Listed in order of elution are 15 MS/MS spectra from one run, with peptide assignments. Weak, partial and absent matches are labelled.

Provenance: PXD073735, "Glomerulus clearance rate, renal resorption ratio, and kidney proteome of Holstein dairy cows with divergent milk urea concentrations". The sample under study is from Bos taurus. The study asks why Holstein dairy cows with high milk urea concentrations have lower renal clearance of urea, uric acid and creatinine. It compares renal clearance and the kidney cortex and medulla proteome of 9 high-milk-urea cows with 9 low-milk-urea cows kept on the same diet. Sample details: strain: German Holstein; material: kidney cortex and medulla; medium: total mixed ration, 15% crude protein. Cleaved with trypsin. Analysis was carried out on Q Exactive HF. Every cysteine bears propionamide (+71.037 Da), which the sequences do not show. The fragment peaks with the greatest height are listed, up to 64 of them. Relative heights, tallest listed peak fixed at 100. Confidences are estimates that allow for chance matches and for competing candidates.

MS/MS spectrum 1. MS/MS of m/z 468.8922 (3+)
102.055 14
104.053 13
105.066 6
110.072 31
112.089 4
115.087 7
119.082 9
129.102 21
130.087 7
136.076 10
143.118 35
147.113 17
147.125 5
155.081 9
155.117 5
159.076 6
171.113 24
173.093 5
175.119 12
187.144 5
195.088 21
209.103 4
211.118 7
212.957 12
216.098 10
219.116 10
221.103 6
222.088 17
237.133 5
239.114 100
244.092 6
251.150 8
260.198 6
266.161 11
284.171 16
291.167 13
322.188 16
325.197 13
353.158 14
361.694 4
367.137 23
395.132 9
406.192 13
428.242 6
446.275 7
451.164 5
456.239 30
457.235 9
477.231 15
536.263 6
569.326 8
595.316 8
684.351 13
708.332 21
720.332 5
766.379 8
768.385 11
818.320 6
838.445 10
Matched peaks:
y1 147.113
y3 291.167
y4 406.192
y5 477.231
b3 325.197
b4 456.239
b5 569.326
b6 684.351
y1-H2O 129.102
y1-NH3 130.087
y4-NH3 2+ 195.088
y8-NH3 818.320
b2-NH3 237.133
a4 428.242
int(ADG) 244.092
imm E 102.055
imm M 104.053
Ranking:
- RPAMLDNEADGSK as its M+1 isotope | 99%
Molecular formula: C56H94N18O22S | Observed mass: 1403.655 Da (M+1 peak) | Residues the ladder does not order: R1-A3, N7-E8, G11-S12

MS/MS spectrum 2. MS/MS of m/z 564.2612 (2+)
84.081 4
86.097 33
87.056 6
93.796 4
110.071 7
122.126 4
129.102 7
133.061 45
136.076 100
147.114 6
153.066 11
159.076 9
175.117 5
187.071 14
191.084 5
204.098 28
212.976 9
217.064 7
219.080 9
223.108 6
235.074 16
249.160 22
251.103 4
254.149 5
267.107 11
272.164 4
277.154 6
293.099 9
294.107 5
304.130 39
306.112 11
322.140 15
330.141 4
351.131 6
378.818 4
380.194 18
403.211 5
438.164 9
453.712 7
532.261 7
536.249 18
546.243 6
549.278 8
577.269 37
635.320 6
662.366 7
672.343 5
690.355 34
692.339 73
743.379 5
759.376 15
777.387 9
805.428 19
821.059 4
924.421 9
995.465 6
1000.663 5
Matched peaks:
y1 133.061
y2 204.098
y3 351.131
y4 438.164
b2 267.107
b6 577.269
b7 690.355
b8 777.387
b9 924.421
b10 995.465
y2-NH3 187.071
b7-H2O 672.343
b8-H2O 759.376
b8-H2O 2+ 380.194
b9-H2O 2+ 453.712
a6 549.278
p-CH4SO 2+ 532.261
int(PGV) 254.149
int(SM(+15.99)A) 306.112
imm L/I 86.097
imm N 87.056
imm H 110.071
Ranking:
- HEGPGVLSM(+15.99)AN | 99%
Molecular formula: C46H74N14O17S | Observed mass: 1126.508 Da | Cleavage: one end was not made by the enzyme | Residues the ladder does not order: H1-E2, G3-V6

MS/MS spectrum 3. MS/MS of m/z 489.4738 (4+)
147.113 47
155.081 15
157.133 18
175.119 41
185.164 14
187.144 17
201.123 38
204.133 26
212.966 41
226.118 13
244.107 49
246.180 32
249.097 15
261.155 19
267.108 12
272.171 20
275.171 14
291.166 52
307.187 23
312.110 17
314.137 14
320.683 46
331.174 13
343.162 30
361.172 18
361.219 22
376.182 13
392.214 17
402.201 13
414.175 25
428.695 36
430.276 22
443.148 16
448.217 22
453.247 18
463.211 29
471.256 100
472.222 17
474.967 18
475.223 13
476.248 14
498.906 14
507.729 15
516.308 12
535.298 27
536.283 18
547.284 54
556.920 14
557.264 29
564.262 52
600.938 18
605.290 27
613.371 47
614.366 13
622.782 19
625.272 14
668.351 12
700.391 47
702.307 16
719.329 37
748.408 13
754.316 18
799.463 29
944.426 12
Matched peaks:
y1 175.119
y3 361.219
y4 476.248
y5 605.290
y6 719.329
y7 2+ 428.695
y8 2+ 472.222
y9 2+ 507.729
y10 2+ 557.264
y11 2+ 622.782
y13 3+ 498.906
y14 3+ 556.920
y16 4+ 474.967
b2 155.081
y6-NH3 702.307
y8-H2O 2+ 463.211
int(MCH) 443.148
Ranking:
- GPMCHLMVASHNEDSVR as its M+1 isotope | 99%
Molecular formula: C79H128N26O26S3 | Observed mass: 1953.866 Da (M+1 peak) | Residues the ladder does not order: H5-L6, S15-V16

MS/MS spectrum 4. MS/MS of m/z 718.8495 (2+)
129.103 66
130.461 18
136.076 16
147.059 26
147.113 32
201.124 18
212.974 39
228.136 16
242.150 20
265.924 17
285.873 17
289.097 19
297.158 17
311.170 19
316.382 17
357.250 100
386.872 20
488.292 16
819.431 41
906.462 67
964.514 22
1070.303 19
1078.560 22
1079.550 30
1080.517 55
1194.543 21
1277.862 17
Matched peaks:
y1 147.113
y3 357.250
y4 488.292
y7 819.431
y8 906.462
y9 1080.517
y10 1194.543
b3 242.150
y1-H2O 129.103
int(LN) 228.136
int(NC) 289.097
Ranking:
- AGLNCSTETMPIK as its M+1 isotope | 99%
Molecular formula: C59H102N16O21S2 | Observed mass: 1435.684 Da (M+1 peak) | Residues the ladder does not order: A1-L3, T7-T9, P11-I12

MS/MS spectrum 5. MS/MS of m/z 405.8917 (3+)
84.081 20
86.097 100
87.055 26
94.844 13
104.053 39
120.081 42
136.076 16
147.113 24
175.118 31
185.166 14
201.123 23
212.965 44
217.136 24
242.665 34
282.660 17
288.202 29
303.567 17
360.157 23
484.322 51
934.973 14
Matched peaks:
y1 175.118
y2 288.202
y4 484.322
y4 2+ 242.665
b3 360.157
a2 217.136
int(LS) 201.123
imm L/I 86.097
imm N 87.055
imm M 104.053
Ranking:
- MIDLSGNPVLR as its M+1 isotope | 80%
- another sequence or form | 20%
Observed mass: 1214.653 Da (M+1 peak)

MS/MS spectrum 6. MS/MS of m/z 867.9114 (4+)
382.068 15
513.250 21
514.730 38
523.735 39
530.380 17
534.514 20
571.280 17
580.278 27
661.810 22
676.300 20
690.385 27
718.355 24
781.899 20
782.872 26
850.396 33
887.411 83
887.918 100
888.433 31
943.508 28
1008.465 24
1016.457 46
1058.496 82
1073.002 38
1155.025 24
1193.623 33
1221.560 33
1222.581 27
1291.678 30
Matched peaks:
y6 690.385
y9 943.508
y11 1193.623
y17 2+ 887.411
y19 2+ 1016.457
y20 2+ 1073.002
b8 2+ 523.735
b9 2+ 580.278
b10 2+ 661.810
b11 2+ 718.355
b12 2+ 782.872
b8-H2O 2+ 514.730
b9-H2O 2+ 571.280
y17 2+ isotope 887.918
Ranking:
- DERPHFYTLYLEEPDSSGHSYGPVSSEVIR as its M+2 isotope | 90%
Molecular formula: C154H224N40O52 | Observed mass: 3467.616 Da (M+2 peak) | Residues the ladder does not order: D1-T8, P14-H19, S20-Y21, G22-V24, S25-R30

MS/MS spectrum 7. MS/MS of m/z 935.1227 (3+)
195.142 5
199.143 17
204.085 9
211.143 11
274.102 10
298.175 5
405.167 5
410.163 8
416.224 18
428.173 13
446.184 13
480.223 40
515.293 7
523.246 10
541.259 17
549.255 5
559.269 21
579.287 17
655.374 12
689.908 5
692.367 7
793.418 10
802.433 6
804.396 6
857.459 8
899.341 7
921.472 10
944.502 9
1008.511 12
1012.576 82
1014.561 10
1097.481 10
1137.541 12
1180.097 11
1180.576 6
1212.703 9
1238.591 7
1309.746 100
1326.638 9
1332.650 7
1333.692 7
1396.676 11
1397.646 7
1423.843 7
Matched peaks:
y4 480.223
y5 579.287
y6 692.367
y7 793.418
y8 921.472
y9 1008.511
y10 1137.541
y11 1238.591
y13 1396.676
b2 199.143
b10 1097.481
y4-CH4SO 416.224
y5-CH4SO 515.293
int(TESQ) 446.184
Ranking:
- VVTSTDMAEYPLVASTESQTLVGTM(+15.99)R as its M+1 isotope | 90%
Molecular formula: C118H196N30O44S2 | Observed mass: 2802.346 Da (M+1 peak) | Residues the ladder does not order: T3-Y10, P11-V13, A14-S15, G23-R26

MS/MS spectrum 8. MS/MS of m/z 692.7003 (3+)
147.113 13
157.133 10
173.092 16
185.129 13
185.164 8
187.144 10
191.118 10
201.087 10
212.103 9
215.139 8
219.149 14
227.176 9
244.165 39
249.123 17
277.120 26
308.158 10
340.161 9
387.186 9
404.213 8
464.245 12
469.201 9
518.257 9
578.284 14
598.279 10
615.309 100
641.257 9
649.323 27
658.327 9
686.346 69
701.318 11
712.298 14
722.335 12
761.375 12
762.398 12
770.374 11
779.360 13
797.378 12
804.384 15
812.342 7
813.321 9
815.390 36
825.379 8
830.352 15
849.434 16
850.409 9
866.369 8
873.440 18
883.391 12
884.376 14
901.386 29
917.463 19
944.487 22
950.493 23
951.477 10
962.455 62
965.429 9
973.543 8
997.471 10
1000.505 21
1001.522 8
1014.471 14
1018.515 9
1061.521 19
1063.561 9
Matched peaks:
y1 147.113
y2 244.165
y7 873.440
y8 944.487
b7 804.384
b8 917.463
b9 1018.515
b6-NH3 658.327
b9-H2O 1000.505
p-H2O 3+ 686.346
Ranking:
- KFLDGNELTLADCNLLPK as its M+1 isotope | 90%
Molecular formula: C92H151N23O29S | Observed mass: 2075.079 Da (M+1 peak) | Residues the ladder does not order: K1-E7, D12-L16

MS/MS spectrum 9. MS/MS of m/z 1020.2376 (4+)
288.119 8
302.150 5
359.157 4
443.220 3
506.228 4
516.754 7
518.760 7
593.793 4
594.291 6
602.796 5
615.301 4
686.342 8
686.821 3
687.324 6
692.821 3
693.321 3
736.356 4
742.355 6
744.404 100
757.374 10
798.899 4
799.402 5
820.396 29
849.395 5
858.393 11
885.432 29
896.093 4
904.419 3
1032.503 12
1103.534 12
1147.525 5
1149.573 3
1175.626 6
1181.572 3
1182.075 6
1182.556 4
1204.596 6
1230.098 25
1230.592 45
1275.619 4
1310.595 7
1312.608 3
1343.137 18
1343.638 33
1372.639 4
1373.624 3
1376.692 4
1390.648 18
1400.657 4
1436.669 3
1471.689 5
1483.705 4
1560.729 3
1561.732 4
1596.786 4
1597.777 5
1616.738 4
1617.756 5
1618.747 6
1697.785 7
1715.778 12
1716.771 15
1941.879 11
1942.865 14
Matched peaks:
y6 744.404
y9 1147.525
y10 1310.595
y12 1560.729
y19 2+ 1181.572
y20 2+ 1230.098
y20 3+ 820.396
y22 2+ 1343.137
y23 2+ 1400.657
b5 615.301
b6 686.342
b7 757.374
b8 885.432
b8 2+ 443.220
b9 1032.503
b9 2+ 516.754
b10 1103.534
b11 1204.596
b11 2+ 602.796
b12 1275.619
b13 1390.648
b15 1616.738
b11-H2O 2+ 593.793
b11-NH3 2+ 594.291
b13-H2O 1372.639
b13-NH3 1373.624
b13-H2O 2+ 686.821
b13-NH3 2+ 687.324
b34-H2O 2+ 1941.879
int(TAD) 288.119
int(ATAD) 359.157
y19 2+ isotope 1182.075
y20 2+ isotope 1230.592
y22 2+ isotope 1343.638
y12 isotope 1561.732
Ranking:
- KEIEDAAQFATADPEPPLEELGYHIYCNDPPFEVR as its M+3 isotope | 90%
Molecular formula: C183H268N44O60S | Observed mass: 4076.921 Da (M+3 peak) | Residues the ladder does not order: K1-D5, P14-E15, P17-Y23, H24-I25, C27-D29, P30-R35

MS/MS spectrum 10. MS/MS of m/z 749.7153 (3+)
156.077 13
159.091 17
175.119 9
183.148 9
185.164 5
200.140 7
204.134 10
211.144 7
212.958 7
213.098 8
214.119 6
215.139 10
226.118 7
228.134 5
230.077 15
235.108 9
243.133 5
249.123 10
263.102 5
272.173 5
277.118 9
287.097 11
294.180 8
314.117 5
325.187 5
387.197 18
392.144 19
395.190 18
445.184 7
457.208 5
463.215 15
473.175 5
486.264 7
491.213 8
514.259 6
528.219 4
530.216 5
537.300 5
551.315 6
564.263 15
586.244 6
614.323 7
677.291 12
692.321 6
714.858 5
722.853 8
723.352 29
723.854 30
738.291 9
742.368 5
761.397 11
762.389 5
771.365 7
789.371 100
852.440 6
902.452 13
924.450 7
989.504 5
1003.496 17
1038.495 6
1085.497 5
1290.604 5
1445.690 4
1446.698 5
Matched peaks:
y2 204.134
y5 463.215
y6 564.263
y7 692.321
y8 789.371
y8 2+ 395.190
y9 902.452
y10 1003.496
b2 277.118
b3 392.144
b4 491.213
b5 677.291
y8-H2O 771.365
a2 249.123
int(PL-CO) 183.148
int(PL) 211.144
int(LT) 215.139
int(PQ) 226.118
int(PQTGSD) 586.244
imm W 159.091
Ranking:
- FEDVWIVSGPLTLPQTGSDGK as its M+1 isotope | 99%
Molecular formula: C102H156N24O33 | Observed mass: 2246.124 Da (M+1 peak) | Residues the ladder does not order: F1-E2, I6-L11, G17-D19, G20-K21

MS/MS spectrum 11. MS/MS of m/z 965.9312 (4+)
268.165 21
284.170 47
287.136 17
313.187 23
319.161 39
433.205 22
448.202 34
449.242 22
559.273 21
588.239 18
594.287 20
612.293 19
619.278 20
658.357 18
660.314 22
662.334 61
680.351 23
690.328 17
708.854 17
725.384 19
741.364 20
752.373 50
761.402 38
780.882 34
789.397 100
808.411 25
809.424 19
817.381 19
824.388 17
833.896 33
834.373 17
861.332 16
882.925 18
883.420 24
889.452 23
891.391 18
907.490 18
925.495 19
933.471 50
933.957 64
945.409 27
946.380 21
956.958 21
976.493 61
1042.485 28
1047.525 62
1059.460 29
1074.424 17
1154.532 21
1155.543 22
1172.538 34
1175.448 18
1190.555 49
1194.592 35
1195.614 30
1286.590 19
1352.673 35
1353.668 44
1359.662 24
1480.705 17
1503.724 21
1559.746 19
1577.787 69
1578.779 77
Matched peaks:
y3 319.161
y4 448.202
y6 662.334
y7 761.402
y8 889.452
y9 976.493
y10 1047.525
y11 1194.592
y13 1352.673
y14 1480.705
y15 1577.787
y15 2+ 789.397
b3 313.187
b9 1074.424
b10 1175.448
y15-H2O 1559.746
y15-NH3 2+ 780.882
int(QTG) 287.136
int(GFLD) 433.205
y13 isotope 1353.668
y15 isotope 1578.779
Ranking:
- QAIDDDCNQTGQ(+0.98)MTAGFLDWPQGTFASQVTLEGDK as its M+1 isotope | 35%
- QAIDDDCN(+0.98)QTGQMTAGFLDWPQGTFASQVTLEGDK as its M+1 isotope | 20%
- QAIDDDCNQTGQMTAGFLDWPQGTFASQVTLEGDK as its M+2 isotope | 20%
- QAIDDDCNQ(+0.98)TGQMTAGFLDWPQGTFASQVTLEGDK as its M+1 isotope | 5%
- another sequence or form | 20%
The 1 Da shift has two readings: isotope or deamidation.
Observed mass: 3859.696 Da (M+1 peak)

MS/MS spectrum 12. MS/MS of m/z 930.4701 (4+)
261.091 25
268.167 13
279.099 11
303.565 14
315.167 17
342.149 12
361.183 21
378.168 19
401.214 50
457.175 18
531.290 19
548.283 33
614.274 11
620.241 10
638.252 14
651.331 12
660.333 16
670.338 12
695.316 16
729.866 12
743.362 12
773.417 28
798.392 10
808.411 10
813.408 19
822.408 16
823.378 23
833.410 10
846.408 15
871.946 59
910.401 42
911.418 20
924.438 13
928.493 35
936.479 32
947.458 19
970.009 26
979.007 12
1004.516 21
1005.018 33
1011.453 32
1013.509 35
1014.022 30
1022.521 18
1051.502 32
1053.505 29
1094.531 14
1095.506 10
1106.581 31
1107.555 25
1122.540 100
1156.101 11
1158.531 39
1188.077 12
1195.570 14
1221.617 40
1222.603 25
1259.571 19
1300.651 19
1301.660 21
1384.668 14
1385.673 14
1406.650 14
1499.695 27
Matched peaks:
y3 401.214
y4 548.283
y5 695.316
y6 823.378
y7 910.401
y8 1011.453
y9 1158.531
y10 1259.571
y11 1406.650
b2 279.099
b9 1053.505
b15 2+ 822.408
b16 2+ 871.946
b17 2+ 928.493
b18 2+ 979.007
b19 2+ 1022.521
b21 2+ 1106.581
b22 2+ 1156.101
b26 3+ 936.479
y7-CH4SO 846.408
y8-CH4SO 947.458
y9-CH4SO 1094.531
y10-CH4SO 1195.570
b2-H2O 261.091
b15-H2O 2+ 813.408
b18-H2O 2+ 970.009
b19-H2O 2+ 1013.509
b19-NH3 2+ 1014.022
int(PAV) 268.167
Ranking:
- DYNVDHPLVPHGLSVVLTSPAVFTFTSQM(+15.99)FPER as its M+2 isotope | 99%
Molecular formula: C170H254N42O50S | Observed mass: 3717.851 Da (M+2 peak) | Residues the ladder does not order: D1-Y2, N3-V9, P10-V15, P20-A21, P31-R33

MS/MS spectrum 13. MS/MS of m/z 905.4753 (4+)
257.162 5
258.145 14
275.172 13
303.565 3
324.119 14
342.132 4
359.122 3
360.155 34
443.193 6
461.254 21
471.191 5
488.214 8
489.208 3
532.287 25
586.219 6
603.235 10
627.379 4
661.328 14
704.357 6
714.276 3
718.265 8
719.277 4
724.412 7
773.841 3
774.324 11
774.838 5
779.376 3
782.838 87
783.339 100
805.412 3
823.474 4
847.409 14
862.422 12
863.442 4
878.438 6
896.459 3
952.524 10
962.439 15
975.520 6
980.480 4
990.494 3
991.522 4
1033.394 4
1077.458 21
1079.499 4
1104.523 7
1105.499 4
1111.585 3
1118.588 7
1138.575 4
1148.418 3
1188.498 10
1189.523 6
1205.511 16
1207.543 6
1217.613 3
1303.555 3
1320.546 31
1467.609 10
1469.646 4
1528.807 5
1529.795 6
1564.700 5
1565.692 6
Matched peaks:
y6 704.357
y7 805.412
y8 862.422
y9 990.494
y10 1104.523
y11 1217.613
y14 1528.807
b6 724.412
b7 823.474
b8 952.524
y2-H2O 258.145
b17-NH3 2+ 980.480
Ranking:
- LHLVNFVEPVGLNYSM(+15.99)FIPTLLNQGTTAQQEK as its M+1 isotope | 85%
- another sequence or form | 15%
Molecular formula: C164H257N41O49S | Observed mass: 3617.872 Da (M+1 peak) | Residues the ladder does not order: L1-F6, P9-I18, P19-L21, T27-K32

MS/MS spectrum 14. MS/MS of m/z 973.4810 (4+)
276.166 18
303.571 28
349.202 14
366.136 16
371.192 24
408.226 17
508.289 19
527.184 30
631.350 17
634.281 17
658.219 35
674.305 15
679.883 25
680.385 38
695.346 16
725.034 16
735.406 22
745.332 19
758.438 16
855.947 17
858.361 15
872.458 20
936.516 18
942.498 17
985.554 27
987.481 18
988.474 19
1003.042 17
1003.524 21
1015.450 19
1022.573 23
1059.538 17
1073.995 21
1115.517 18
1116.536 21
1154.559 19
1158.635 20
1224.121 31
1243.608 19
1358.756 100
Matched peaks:
y4 508.289
y6 758.438
y7 872.458
y8 985.554
y10 2+ 631.350
y11 1358.756
y11 2+ 679.883
b4 527.184
b5 658.219
y12-NH3 2+ 735.406
int(LEQ) 371.192
y11 2+ isotope 680.385
Ranking:
- SM(+15.99)YEMPFLEEELEQLFQELQPLYLNLHAYVR as its M+2 isotope | 65%
- SMYEM(+15.99)PFLEEELEQLFQELQPLYLNLHAYVR as its M+2 isotope | 20%
- another sequence or form | 15%
Positional isomers that this scan does not fully resolve.
Observed mass: 3889.895 Da (M+2 peak)

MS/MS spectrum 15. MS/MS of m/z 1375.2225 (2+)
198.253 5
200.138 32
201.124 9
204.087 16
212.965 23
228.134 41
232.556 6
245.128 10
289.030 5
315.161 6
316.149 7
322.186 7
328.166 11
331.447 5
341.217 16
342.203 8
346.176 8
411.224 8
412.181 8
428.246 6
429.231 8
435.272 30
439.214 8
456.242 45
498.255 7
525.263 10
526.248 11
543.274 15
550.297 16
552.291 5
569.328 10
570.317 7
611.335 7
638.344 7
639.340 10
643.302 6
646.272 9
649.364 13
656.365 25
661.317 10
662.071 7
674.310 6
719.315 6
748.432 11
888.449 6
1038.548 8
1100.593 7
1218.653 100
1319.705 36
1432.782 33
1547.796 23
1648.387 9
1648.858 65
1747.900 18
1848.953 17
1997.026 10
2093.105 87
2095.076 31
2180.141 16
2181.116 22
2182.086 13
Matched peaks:
y2 322.186
y3 435.272
y4 550.297
y5 649.364
y6 748.432
y10 1218.653
y11 1319.705
y12 1432.782
y13 1547.796
y14 1648.858
y15 1747.900
y16 1848.953
y18 2093.105
y19 2180.141
b2 228.134
b3 341.217
b4 456.242
b5 569.328
b6 656.365
b10 1100.593
y18-NH3 2+ 1038.548
b4-NH3 439.214
b6-H2O 638.344
b6-NH3 639.340
b20-H2O 2181.116
a2 200.138
a4 428.246
int(LS) 201.124
int(PF) 245.128
int(DLS) 316.149
int(PFT-H2O) 328.166
int(ILD) 342.203
int(PFT) 346.176
int(LDLS) 429.231
int(PFTVTD) 661.317
Ranking:
- NILDLSPFTVTDLTPMEIVVDIFR as its M+1 isotope | 99%
Molecular formula: C126H202N28O38S | Observed mass: 2748.430 Da (M+1 peak) | Residues the ladder does not order: N1-I2, P7-F8, P15-I18, F23-R24